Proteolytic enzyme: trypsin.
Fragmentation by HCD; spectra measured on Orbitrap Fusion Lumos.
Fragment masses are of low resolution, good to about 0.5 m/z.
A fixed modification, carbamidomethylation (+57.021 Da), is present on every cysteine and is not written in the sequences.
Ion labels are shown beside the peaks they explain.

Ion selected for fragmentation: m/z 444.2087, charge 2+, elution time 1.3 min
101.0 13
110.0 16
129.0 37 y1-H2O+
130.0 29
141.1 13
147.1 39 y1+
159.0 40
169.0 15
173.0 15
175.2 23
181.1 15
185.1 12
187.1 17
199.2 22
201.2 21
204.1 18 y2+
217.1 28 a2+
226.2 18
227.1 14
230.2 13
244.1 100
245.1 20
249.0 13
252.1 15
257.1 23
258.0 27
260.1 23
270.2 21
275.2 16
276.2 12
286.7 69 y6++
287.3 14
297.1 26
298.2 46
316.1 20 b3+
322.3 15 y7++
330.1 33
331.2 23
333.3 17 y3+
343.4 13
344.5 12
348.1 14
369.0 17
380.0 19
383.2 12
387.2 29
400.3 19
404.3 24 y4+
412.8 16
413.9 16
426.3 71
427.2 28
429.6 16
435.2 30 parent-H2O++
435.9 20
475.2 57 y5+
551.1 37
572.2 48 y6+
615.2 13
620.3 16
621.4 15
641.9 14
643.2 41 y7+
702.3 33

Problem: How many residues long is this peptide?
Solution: 9 residues.

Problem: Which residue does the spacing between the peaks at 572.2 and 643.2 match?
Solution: The residue mass of alanine (A) is 71.0, which matches the gap of 71.0.

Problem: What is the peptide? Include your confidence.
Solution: {"EDAPAAEGK": 0.99}

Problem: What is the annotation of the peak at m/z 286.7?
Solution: The ion y6++ gives the peak at m/z 286.7; it corresponds to the last 6 residues (PAAEGK), charge 2+.

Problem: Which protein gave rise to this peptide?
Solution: Glutamate-rich protein 5 (ERICH5, Q6P6B1, Homo sapiens), residues 122 to 130.

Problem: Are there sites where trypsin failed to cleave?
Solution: Zero missed sites.

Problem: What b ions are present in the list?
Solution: b3.